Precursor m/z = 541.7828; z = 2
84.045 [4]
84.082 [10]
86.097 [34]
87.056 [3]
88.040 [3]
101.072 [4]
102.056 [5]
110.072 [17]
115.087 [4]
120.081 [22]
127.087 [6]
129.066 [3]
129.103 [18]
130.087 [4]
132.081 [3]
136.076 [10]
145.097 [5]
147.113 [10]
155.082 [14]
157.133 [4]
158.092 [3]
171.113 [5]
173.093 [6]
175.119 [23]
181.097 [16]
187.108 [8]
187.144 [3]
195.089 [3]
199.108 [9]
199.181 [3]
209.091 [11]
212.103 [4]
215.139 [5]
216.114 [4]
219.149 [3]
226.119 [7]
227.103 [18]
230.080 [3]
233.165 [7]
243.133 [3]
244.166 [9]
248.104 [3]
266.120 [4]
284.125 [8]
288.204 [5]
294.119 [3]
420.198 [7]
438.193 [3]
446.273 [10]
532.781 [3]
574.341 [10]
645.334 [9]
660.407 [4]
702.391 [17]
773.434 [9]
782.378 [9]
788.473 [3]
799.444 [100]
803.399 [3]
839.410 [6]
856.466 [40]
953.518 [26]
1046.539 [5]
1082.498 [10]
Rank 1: [Formyl]-TPGPGAQSALR
Conf.: 65%
Close rivals: T[Formyl]PGPGAQSALR (25%)
The peaks do not settle the modification site.
Precursor neutral mass: 1081.551 Da
Peak assignments (best match):
799.444,y8
856.466,y9
86.097,immonium L/I
953.518,y10
175.119,y1
227.103,b2
702.391,y7
155.082,PG internal
209.091,b2-H2O
446.273,y4
199.108,a2
284.125,b3
226.119,PGA internal
127.087,PG-CO internal
288.204,y2
102.056,a1
101.072,immonium Q
84.045,immonium Q-NH3
212.103,GPG internal
129.066,GA internal
158.092,y1-NH3
532.781,prec-H2O(2+)

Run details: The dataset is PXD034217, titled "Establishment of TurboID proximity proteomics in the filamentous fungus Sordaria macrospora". The biological material was derived from Sordaria macrospora. Sample details: material: mycelium; medium: Sordaria Westergaard's medium with 50 nM biotin and 40 mg/L arginine; time: 4 days growth; treatment: biotin boost 10 µM, 30 min; extract: biotin affinity purification (Strep-Tactin). The proteins underwent trypsin digestion. Analysis was carried out on Q Exactive HF. The peak lists were processed by MaxQuant, which moves fragments of known charge to their 1+ m/z.